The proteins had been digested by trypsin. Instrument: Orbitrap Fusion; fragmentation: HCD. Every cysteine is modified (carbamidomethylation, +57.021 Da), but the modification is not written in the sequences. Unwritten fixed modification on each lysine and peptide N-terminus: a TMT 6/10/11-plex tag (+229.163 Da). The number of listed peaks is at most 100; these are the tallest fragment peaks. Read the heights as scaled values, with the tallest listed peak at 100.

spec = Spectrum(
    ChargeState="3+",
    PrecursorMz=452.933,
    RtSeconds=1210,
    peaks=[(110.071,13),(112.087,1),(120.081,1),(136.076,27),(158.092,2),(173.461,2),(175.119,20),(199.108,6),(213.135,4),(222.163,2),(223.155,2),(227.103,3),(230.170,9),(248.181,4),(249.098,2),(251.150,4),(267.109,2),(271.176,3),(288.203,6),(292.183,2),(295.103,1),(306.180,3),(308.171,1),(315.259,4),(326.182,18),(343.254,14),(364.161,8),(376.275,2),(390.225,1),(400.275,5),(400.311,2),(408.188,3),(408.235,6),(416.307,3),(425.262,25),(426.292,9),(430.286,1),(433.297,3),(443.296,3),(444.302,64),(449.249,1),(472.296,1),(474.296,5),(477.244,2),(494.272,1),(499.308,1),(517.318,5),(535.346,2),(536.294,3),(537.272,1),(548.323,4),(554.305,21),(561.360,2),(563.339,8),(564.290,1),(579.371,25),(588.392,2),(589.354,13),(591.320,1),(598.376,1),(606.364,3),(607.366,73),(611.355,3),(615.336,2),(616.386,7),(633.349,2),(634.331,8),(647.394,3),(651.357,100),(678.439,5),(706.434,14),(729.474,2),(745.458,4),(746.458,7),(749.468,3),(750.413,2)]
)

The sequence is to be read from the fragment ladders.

Since the precursor at m/z 452.933 has charge 3+, its neutral mass is 1355.777 Da.

Take water plus a proton (19.018) as the start and read the y series from the C-terminus:
y1 175.119: +156.101 = R
y2 288.203: +113.084 = L/I
y3 425.262: +137.059 = H
y4 554.305: +129.043 = E
y5 651.357: +97.052 = P
Subtracting the last y ion from MH+: 705.43 = residues not identified by this step

b-ion series, N-terminus onward, starting at 1.007 (a proton):
b1 343.254: +342.247 = L/I with the terminal +229.16
b2 444.302: +101.048 = T
b3 607.366: +163.064 = Y
b4 706.434: +99.068 = V

Matched peptide: LTYVPEHIR. Calculated mass: 1355.776 Da. Note that the steps do not separate L from I.

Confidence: 0.99
Annotated peaks:
immonium H 110.071
immonium R-NH3 112.087
immonium Y 136.076
y1-NH3 158.092
y1 175.119
PE-CO internal 199.108
y3++ 213.135
HI-CO internal 223.155
PE internal 227.103
cleaved tag 230.170
EH-H2O internal 249.098
HI internal 251.150
EH internal 267.109
y2-NH3 271.176
y2 288.203
a1 315.259
y5++ 326.182
b1 343.254
PEH internal 364.161
y3-NH3 408.235
a2 416.307
y3 425.262
b2-H2O 426.292
b2 444.302
PEHI internal 477.244
y4-H2O 536.294
y4-NH3 537.272
y4 554.305
a3 579.371
b3-H2O 589.354
b3 607.366
y5-H2O 633.349
y5-NH3 634.331
y5 651.357
a4 678.439
b4 706.434